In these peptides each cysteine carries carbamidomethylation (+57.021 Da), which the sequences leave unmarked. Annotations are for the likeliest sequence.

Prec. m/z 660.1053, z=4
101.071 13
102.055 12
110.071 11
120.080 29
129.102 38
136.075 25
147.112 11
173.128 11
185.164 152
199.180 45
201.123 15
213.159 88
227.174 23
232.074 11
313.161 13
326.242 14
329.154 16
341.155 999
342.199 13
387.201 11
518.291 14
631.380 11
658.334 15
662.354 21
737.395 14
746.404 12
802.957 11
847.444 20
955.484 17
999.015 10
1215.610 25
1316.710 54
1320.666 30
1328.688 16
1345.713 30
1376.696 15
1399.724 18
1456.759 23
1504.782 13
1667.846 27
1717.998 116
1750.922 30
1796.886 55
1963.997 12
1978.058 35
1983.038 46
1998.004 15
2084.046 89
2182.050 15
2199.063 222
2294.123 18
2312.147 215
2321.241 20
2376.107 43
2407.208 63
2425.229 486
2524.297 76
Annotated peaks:
518.29: y4+
631.38: y5+
746.40: y6+
847.44: y7+
1376.70: y12+
1504.78: y13+
1667.85: y14+
1796.89: y15+
955.48: y16++
999.02: y17++
2084.05: y18+
2199.06: y19+
2312.15: y20+
2425.23: y21+
2524.30: y22+
213.16: b2+
326.24: b3+
2182.05: y19-NH3+
2294.12: y20-H2O+
2407.21: y21-H2O+
185.16: a2+
173.13: int. SL-CO
199.18: int. LL-CO
201.12: int. SL
227.17: int. LL
342.20: int. LLD
101.07: imm Q
102.06: imm E
136.08: imm Y
ID: IVLLDSSLEYKKGESQTDIEITR (0.99)
Modifications: none | Calculated mass: 2636.3909 Da | Precursor error: +0.5 ppm | Explained intensity: 51% | Order not shown by the fragments: K12-Q16, E20-R23

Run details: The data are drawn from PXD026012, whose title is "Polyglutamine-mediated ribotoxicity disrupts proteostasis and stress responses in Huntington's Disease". Species in the dataset: Homo sapiens and Mus musculus. Sample conditions: method: HCD, Orbitrap MS/MS peak list (MaxQuant). Digest: trypsin. The software merged each recognised isotope cluster into one peak at charge 1.